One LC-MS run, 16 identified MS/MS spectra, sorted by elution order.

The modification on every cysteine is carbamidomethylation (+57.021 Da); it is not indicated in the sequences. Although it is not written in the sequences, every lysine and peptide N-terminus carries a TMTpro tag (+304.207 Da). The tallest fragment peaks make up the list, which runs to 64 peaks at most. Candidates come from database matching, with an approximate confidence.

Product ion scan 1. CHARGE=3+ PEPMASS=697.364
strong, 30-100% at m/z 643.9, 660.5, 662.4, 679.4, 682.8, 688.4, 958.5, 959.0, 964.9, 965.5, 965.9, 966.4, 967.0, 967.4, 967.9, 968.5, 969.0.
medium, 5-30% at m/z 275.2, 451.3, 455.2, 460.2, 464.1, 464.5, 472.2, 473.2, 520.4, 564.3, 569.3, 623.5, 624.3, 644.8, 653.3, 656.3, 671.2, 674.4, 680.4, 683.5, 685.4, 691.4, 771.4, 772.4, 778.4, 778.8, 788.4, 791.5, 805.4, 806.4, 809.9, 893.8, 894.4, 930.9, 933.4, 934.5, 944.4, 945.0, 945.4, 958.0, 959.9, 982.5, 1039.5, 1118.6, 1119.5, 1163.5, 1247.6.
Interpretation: TEQAGTAAERPTTPAER
Est. probability: 0.90
Share of listed intensity explained: 17% | Bonds covered: 9 of 16 | Protein's organism: Streptomyces formicae | Observed mass: 2089.070 Da
Peak identities: {"464.1": "y8^2", "472.2": "y4", "564.3": "y10^2", "656.3": "y6-H2O", "660.5": "b10^2", "674.4": "y6", "691.4": "precursor-H2O^3", "771.4": "y7", "772.4": "y7 M+1", "778.4": "y15^2", "791.5": "b5", "809.9": "b13^2", "893.8": "b15^2", "958.5": "b16^2", "1039.5": "y9-NH3", "1163.5": "b9"}

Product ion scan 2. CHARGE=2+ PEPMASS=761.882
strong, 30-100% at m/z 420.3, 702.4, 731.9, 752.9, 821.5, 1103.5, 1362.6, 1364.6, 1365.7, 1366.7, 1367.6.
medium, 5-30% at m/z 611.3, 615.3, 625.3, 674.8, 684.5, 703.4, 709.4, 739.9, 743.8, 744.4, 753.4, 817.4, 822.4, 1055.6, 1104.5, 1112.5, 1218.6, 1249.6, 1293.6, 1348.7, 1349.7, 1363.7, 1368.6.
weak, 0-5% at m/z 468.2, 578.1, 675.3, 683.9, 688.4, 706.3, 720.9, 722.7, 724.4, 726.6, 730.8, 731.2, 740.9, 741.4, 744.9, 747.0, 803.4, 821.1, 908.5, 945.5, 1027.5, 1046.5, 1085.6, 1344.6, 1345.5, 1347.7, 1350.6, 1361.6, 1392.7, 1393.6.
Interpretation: DGTQDSFGHVR
Est. probability: 0.99
Share of listed intensity explained: 55% | Bonds covered: 10 of 10 | Protein's organism: Streptomyces formicae | Observed mass: 1521.749 Da
Peak identities: {"420.3": "b1", "468.2": "y4", "615.3": "y5", "625.3": "b9^2", "674.8": "b10^2", "688.4": "b4-H2O", "702.4": "y6", "703.4": "y6 M+1", "706.3": "b4", "752.9": "precursor-H2O^2", "803.4": "b5-H2O", "817.4": "y7", "821.5": "b5", "822.4": "b5 M+1", "908.5": "b6", "945.5": "y8", "1027.5": "a7", "1046.5": "y9", "1055.6": "b7", "1085.6": "y10-H2O", "1103.5": "y10", "1104.5": "y10 M+1", "1112.5": "b8", "1249.6": "b9", "1348.7": "b10", "1349.7": "b10 M+1"}

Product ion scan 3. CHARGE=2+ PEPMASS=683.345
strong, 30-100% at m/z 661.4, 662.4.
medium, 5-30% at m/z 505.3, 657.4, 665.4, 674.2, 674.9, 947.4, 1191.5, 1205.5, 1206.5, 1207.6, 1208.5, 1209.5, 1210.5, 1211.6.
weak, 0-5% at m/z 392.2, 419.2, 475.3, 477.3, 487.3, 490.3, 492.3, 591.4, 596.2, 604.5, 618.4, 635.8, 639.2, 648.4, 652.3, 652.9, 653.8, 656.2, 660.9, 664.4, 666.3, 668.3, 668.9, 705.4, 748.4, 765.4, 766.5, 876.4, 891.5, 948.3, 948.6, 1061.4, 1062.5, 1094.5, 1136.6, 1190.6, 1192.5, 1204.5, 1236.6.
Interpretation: NAQSWGNER
Est. probability: 0.99
Share of listed intensity explained: 28% | Bonds covered: 7 of 8 | Protein's organism: Streptomyces formicae | Observed mass: 1364.675 Da
Peak identities: {"419.2": "b1", "490.3": "b2", "618.4": "b3", "661.4": "y5", "674.2": "precursor-H2O^2", "705.4": "b4", "748.4": "y6", "876.4": "y7", "891.5": "b5", "947.4": "y8", "948.3": "y8 M+1", "1062.5": "b7", "1191.5": "b8", "1192.5": "b8 M+1"}

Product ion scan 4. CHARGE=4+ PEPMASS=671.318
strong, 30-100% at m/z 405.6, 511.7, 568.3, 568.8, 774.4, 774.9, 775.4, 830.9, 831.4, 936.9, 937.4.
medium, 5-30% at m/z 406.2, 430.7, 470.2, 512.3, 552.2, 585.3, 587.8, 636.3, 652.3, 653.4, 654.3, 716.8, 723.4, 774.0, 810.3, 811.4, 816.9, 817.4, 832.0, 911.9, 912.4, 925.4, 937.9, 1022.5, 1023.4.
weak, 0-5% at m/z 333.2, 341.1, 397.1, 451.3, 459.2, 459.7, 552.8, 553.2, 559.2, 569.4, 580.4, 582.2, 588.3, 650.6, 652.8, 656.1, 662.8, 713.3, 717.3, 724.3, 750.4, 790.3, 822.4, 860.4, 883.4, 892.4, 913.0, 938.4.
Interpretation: EFAAHGWAEEDIPDPQDHGTR
Est. probability: 0.99
Share of listed intensity explained: 53% | Bonds covered: 15 of 20 | Protein's organism: Streptomyces formicae | Observed mass: 2681.243 Da
Peak identities: {"333.2": "y3", "405.6": "y7^2", "430.7": "b5^2", "459.2": "b6^2", "470.2": "y4", "511.7": "y9^2", "568.3": "y10^2", "585.3": "y5", "587.8": "b8^2", "652.3": "b3", "713.3": "y6", "716.8": "b10^2", "723.4": "b4", "724.3": "b4 M+1", "774.4": "b11^2", "790.3": "y14^2", "810.3": "y7", "811.4": "y7 M+1", "830.9": "b12^2", "860.4": "b5", "883.4": "y15^2", "911.9": "y16^2", "925.4": "y8", "937.4": "b14^2", "1022.5": "y9", "1023.4": "y9 M+1"}

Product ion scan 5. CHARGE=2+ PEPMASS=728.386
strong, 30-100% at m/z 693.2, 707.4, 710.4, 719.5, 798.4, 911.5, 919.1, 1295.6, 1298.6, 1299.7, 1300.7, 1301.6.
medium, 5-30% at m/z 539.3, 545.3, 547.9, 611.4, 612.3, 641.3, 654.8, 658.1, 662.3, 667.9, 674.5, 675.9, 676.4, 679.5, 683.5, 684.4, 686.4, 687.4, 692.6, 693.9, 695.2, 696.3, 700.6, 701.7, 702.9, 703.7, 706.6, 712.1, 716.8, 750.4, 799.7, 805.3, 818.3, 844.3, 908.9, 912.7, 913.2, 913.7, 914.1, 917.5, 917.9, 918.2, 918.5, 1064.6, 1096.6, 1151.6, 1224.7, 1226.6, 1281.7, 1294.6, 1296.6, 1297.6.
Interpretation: SGYWLGQQGR
Est. probability: 0.90
Share of listed intensity explained: 18% | Bonds covered: 7 of 9 | Observed mass: 1454.757 Da
Peak identities: {"545.3": "y5", "612.3": "b3", "719.5": "precursor-H2O^2", "798.4": "b4", "844.3": "y7", "911.5": "b5", "1064.6": "y9", "1096.6": "b7", "1224.7": "b8", "1281.7": "b9"}

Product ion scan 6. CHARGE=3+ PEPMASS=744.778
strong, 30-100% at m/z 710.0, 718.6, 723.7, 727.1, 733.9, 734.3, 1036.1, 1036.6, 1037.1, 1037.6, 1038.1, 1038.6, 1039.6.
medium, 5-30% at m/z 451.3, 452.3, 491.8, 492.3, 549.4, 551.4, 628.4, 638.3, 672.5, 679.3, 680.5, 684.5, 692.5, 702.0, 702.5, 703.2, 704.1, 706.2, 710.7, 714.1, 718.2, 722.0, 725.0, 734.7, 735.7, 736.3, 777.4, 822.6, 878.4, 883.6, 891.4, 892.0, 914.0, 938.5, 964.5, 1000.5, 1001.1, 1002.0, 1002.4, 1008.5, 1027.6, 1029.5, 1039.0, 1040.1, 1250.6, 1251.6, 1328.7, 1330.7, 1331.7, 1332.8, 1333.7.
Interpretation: TSWAQVSADVKK
Est. probability: 0.90
Share of listed intensity explained: 14% | Bonds covered: 8 of 11 | Protein's organism: Streptomyces formicae | Observed mass: 2231.312 Da
Peak identities: {"451.3": "y1", "491.8": "y3^2", "549.4": "y4^2", "628.4": "y6^2", "679.3": "b3", "777.4": "y9^2", "878.4": "b5", "883.6": "y2", "891.4": "b11^2", "914.0": "y11^2", "1250.6": "b9", "1251.6": "b9 M+1", "1331.7": "b10-H2O", "1332.8": "b10-H2O M+1"}

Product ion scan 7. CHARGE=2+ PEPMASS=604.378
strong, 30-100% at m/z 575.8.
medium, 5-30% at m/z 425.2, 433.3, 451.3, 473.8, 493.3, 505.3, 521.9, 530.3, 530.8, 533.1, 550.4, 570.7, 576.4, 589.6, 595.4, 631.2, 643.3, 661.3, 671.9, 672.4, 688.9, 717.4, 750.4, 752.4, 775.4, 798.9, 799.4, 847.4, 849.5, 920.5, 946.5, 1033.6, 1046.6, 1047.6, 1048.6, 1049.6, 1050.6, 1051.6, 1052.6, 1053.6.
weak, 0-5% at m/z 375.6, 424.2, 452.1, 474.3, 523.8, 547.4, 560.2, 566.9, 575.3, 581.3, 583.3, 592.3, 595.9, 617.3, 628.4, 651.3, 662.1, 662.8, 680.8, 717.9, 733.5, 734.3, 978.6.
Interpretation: QFAVVAIR
Est. probability: 0.90
Share of listed intensity explained: 12% | Bonds covered: 7 of 7 | Protein's organism: Streptomyces formicae | Observed mass: 1206.741 Da
Peak identities: {"433.3": "b1", "595.4": "precursor-H2O^2", "628.4": "y6", "651.3": "b3", "733.5": "b4-NH3", "750.4": "b4", "775.4": "y7", "849.5": "b5", "920.5": "b6", "1033.6": "b7"}

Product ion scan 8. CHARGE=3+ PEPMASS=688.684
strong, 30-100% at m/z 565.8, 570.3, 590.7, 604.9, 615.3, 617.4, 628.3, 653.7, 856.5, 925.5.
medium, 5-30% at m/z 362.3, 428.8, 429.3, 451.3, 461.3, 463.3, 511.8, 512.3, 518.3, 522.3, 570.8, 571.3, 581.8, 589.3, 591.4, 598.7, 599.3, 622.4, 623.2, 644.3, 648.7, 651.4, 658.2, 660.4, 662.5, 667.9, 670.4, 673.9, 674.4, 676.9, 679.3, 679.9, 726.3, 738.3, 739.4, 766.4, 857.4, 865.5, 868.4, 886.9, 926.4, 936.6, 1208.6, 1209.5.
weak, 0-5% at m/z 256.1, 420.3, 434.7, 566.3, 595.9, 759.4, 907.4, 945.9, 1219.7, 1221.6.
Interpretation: TAFDEGPWPSTPVAER
Est. probability: 0.90
Share of listed intensity explained: 42% | Bonds covered: 7 of 15 | Protein's organism: Streptomyces formicae | Observed mass: 2063.030 Da
Peak identities: {"428.8": "y8^2", "511.8": "b7^2", "570.3": "y10^2", "571.3": "y5", "595.9": "b8-H2O^2", "598.7": "y11^2", "604.9": "b8^2", "644.3": "b9-H2O^2", "653.7": "b9^2", "738.3": "b11-H2O^2", "739.4": "b4", "759.4": "y7", "856.5": "y8", "857.4": "y8 M+1", "868.4": "b5", "907.4": "b6-H2O", "925.5": "b6", "926.4": "b6 M+1", "936.6": "b15-H2O^2", "1208.6": "b8", "1209.5": "b8 M+1"}

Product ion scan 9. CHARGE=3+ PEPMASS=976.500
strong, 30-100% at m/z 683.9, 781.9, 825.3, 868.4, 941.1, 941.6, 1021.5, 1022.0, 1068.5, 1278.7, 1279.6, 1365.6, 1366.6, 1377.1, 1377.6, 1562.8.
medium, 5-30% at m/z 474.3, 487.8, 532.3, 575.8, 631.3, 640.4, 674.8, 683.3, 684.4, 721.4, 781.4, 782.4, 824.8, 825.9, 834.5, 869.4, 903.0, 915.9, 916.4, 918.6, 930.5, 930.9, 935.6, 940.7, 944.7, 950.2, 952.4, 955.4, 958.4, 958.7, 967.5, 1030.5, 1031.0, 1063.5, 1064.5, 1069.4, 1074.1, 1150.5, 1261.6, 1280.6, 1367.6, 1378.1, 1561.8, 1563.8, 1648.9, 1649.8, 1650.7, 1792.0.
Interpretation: ADVMITGASESPVSPITVSCFDAIR
Est. probability: 0.99
Share of listed intensity explained: 64% | Bonds covered: 15 of 24 | Protein's organism: Streptomyces formicae | Observed mass: 2926.478 Da
Peak identities: {"474.3": "y4", "532.3": "b8^2", "575.8": "b9^2", "683.3": "y12^2", "721.4": "b4", "781.4": "y6", "781.9": "b13^2 or y14^2", "824.8": "y15^2", "834.5": "b5", "868.4": "y7", "869.4": "y7 M+1", "930.5": "b16^2", "935.6": "b6", "967.5": "y8", "1021.5": "b18-H2O^2", "1031.0": "b18^2", "1063.5": "b8", "1064.5": "b8 M+1", "1068.5": "y9", "1069.4": "y9 M+1", "1074.1": "b19^2", "1150.5": "b9", "1278.7": "y11", "1279.6": "b10", "1280.6": "b10 M+1", "1365.6": "y12", "1366.6": "b11", "1367.6": "b11 M+1", "1377.6": "b24^2", "1561.8": "y14", "1562.8": "b13", "1563.8": "b13 M+1", "1648.9": "y15", "1649.8": "b14", "1650.7": "b14 M+1"}

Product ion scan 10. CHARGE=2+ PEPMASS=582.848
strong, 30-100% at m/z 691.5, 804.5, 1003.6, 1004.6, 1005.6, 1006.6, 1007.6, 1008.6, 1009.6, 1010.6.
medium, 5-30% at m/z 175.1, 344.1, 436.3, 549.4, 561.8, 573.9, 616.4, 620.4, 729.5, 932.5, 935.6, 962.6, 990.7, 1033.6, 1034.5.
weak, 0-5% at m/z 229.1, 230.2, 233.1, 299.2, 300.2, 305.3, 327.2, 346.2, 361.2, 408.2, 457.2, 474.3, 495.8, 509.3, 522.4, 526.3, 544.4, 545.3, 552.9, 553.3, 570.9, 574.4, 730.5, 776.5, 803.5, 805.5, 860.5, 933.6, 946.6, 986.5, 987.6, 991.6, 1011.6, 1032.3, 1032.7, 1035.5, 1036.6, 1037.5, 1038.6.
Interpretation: MLAALWR
Est. probability: 0.99
Share of listed intensity explained: 35% | Bonds covered: 6 of 6 | Observed mass: 1163.681 Da
Peak identities: {"175.1": "y1", "344.1": "y2-NH3", "361.2": "y2", "408.2": "a1", "436.3": "b1", "457.2": "y3-NH3", "474.3": "y3", "545.3": "y4", "549.4": "b2", "573.9": "precursor-H2O^2", "616.4": "y5", "620.4": "b3", "691.5": "b4", "729.5": "y6", "730.5": "y6 M+1", "776.5": "a5", "804.5": "b5", "805.5": "b5 M+1", "962.6": "a6", "990.7": "b6", "991.6": "b6 M+1"}

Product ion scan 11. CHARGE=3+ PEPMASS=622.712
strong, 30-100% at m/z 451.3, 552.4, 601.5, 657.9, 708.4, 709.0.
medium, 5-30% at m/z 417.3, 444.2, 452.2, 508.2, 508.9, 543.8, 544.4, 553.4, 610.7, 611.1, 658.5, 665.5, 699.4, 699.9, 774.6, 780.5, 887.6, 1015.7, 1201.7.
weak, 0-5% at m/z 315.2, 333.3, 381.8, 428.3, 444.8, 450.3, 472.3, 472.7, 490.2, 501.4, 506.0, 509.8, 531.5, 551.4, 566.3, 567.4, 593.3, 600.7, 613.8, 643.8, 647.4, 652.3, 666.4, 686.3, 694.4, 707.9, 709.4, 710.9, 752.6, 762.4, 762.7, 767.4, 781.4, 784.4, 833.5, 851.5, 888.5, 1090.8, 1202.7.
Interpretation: ILDQLQADLTK
Est. probability: 0.99
Share of listed intensity explained: 73% | Bonds covered: 9 of 10 | Protein's organism: Streptomyces formicae | Observed mass: 1865.114 Da
Peak identities: {"444.2": "b5^2", "451.3": "y1", "452.2": "y1 M+1", "490.2": "y6^2", "508.2": "b6^2", "531.5": "b2", "543.8": "b7^2", "552.4": "y2", "553.4": "y2 M+1", "601.5": "b8^2", "610.7": "y8^2", "647.4": "y3-H2O", "657.9": "b9^2", "665.5": "y3", "666.4": "y3 M+1", "708.4": "b10^2", "774.6": "b4", "780.5": "y4", "781.4": "y4 M+1", "851.5": "y5", "887.6": "b5", "888.5": "b5 M+1", "1015.7": "b6", "1201.7": "b8", "1202.7": "b8 M+1"}

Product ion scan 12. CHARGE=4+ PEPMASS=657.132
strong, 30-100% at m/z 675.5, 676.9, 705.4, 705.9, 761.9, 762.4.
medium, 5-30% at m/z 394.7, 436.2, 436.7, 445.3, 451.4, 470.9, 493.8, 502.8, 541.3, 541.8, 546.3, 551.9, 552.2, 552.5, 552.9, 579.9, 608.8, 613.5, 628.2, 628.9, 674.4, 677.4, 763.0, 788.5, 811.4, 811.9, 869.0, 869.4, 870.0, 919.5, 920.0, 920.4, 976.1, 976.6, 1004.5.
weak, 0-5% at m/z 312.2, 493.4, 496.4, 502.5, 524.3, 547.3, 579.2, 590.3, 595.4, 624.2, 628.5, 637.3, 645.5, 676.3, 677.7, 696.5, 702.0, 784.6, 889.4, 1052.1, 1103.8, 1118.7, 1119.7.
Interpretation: VAAELTDVLGPHPLLAEALHVR
Est. probability: 0.99
Share of listed intensity explained: 54% | Bonds covered: 12 of 21 | Protein's organism: Streptomyces formicae | Observed mass: 2624.499 Da
Peak identities: {"394.7": "b5^2", "445.3": "b6^2", "524.3": "y4", "546.3": "b3", "547.3": "b3 M+1", "595.4": "y5", "608.8": "b9^2", "613.5": "y17^3", "628.5": "y11^2", "675.5": "b4", "676.3": "b4 M+1", "676.9": "y12^2", "705.4": "y13^2", "761.9": "y14^2", "788.5": "b5", "811.4": "y15^2", "869.0": "y16^2", "889.4": "b6", "919.5": "y17^2", "976.1": "y18^2", "1004.5": "b7", "1103.8": "b8", "1118.7": "y10", "1119.7": "y10 M+1"}

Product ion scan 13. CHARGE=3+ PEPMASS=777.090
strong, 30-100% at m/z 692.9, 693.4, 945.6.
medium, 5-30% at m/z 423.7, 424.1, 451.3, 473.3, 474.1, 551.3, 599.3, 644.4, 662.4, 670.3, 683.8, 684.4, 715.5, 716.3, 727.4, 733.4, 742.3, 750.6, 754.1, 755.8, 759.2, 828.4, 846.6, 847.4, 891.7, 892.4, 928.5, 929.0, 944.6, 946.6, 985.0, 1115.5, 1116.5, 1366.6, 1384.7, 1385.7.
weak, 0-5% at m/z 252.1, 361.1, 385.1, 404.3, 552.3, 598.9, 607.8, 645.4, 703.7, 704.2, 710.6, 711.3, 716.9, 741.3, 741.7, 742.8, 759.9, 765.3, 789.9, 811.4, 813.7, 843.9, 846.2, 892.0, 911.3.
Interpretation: LDELAVPTADDGLAGLLADR
Est. probability: 0.90
Share of listed intensity explained: 57% | Bonds covered: 6 of 19 | Protein's organism: Streptomyces formicae | Observed mass: 2328.248 Da
Peak identities: {"361.1": "y3", "423.7": "b5^2", "473.3": "b6^2", "662.4": "b3", "683.8": "y14-H2O^2", "692.9": "y14^2", "715.5": "y7", "716.3": "y7 M+1", "733.4": "y15-H2O^2", "742.3": "y15^2 or b12-H2O^2", "846.6": "b5", "847.4": "b5 M+1", "945.6": "b6", "946.6": "b6 M+1", "1115.5": "y11", "1116.5": "y11 M+1", "1384.7": "y14", "1385.7": "y14 M+1"}

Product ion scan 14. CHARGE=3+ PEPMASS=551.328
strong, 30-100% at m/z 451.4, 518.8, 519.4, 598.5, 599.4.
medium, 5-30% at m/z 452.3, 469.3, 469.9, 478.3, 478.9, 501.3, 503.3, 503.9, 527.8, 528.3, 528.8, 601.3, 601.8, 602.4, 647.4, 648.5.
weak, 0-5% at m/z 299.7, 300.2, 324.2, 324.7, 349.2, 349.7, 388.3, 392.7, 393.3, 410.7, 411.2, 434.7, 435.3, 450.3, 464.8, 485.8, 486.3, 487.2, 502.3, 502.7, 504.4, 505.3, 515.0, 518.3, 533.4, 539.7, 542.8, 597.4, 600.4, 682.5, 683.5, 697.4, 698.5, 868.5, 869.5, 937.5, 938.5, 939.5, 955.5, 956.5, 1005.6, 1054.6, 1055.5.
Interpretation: YTLWSVFK
Est. probability: 0.99
Share of listed intensity explained: 47% | Bonds covered: 5 of 7 | Protein's organism: Streptomyces formicae | Observed mass: 1650.962 Da
Peak identities: {"451.4": "y1", "452.3": "y1 M+1", "478.3": "b5^2", "485.8": "y5^2", "518.8": "b6-H2O^2", "528.3": "b6^2", "598.5": "y2", "599.4": "y2 M+1", "601.3": "b7^2", "682.5": "b3", "697.4": "y3", "868.5": "b4", "937.5": "b5-H2O", "955.5": "b5", "956.5": "b5 M+1", "1054.6": "b6"}

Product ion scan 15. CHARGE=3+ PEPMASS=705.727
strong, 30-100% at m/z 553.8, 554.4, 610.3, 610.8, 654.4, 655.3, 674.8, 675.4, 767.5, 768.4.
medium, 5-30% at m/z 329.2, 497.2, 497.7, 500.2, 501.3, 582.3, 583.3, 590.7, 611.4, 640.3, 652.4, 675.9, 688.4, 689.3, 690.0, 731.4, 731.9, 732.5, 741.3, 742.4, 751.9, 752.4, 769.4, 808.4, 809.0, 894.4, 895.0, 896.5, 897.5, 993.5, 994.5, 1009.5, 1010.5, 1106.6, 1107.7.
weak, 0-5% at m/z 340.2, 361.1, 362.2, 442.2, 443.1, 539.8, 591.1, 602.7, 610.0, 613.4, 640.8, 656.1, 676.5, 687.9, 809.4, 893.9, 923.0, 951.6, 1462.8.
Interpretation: SDFLPELLELPDLGPR
Est. probability: 0.90
Share of listed intensity explained: 38% | Bonds covered: 5 of 15 | Protein's organism: Streptomyces formicae | Observed mass: 2114.159 Da
Peak identities: {"329.2": "y3", "442.2": "y4", "610.8": "b8^2", "654.4": "y6 or b3", "674.8": "y12^2 or b9^2", "731.4": "y13^2 or b10^2", "767.5": "y7 or b4", "894.4": "b13^2", "896.5": "y8", "897.5": "y8 M+1", "993.5": "b6", "1009.5": "y9", "1010.5": "y9 M+1", "1106.6": "b7"}

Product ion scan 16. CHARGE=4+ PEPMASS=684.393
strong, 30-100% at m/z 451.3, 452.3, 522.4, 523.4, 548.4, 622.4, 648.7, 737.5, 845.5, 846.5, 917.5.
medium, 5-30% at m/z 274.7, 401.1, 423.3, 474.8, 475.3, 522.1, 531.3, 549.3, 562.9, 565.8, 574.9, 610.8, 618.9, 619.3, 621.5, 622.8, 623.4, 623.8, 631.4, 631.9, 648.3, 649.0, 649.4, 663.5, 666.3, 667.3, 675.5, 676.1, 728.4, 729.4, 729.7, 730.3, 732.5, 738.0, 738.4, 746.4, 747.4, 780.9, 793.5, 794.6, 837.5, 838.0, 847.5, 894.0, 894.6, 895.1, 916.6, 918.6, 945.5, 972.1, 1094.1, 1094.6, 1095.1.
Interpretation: IADQISDTILDALLREDPK
Est. probability: 0.99
Share of listed intensity explained: 33% | Bonds covered: 10 of 18 | Protein's organism: Streptomyces formicae | Observed mass: 2733.543 Da
Peak identities: {"274.7": "y2^2", "423.3": "b5^2", "451.3": "y1", "474.8": "y5^2", "531.3": "y2-NH3 or y6^2", "548.4": "y2", "549.3": "y2 M+1", "622.4": "b9-H2O^2", "631.4": "b9^2", "663.5": "y3", "732.5": "b4", "737.5": "y10^2", "780.9": "b12^2", "837.5": "b13^2", "845.5": "b5", "894.0": "b14^2", "945.5": "y14^2", "972.1": "b15^2", "1094.1": "b17^2"}

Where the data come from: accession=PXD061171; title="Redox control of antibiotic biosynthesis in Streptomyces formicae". The sample is from Streptomyces formicae. The sample: material: whole-cell biomass; medium: SFM agar; time: 5 days growth. Peptides were produced with trypsin as the protease. Run on Orbitrap Eclipse, fragmented with CID. Low-resolution MS/MS; allow 0.5 m/z on fragment masses.